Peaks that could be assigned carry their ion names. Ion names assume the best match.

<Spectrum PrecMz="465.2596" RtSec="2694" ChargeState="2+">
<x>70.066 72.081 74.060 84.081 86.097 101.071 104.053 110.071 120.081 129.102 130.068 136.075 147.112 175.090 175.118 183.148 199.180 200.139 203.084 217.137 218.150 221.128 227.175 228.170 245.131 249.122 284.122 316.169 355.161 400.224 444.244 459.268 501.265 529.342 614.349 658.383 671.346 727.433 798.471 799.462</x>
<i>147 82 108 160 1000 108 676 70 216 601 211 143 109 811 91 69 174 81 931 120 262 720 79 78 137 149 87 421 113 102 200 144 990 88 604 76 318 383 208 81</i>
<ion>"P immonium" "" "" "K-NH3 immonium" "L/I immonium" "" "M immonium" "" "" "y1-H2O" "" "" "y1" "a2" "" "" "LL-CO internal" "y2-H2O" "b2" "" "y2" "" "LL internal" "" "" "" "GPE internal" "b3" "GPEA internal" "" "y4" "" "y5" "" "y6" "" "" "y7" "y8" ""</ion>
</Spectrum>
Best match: MALLGPEAK
P(correct): 99%
PTMs: none
Molecular formula: C41H72N10O12S
Precursor mass error: -0.6 ppm
Matched intensity: 72%
Cleavages seen: 7 of 8
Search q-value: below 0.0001
Measured neutral mass: 928.505 Da

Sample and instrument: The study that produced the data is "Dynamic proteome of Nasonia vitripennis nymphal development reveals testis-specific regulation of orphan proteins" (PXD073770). Sample source (organism): Nasonia vitripennis. The proteins had been digested by trypsin. Instrument | Q Exactive HF.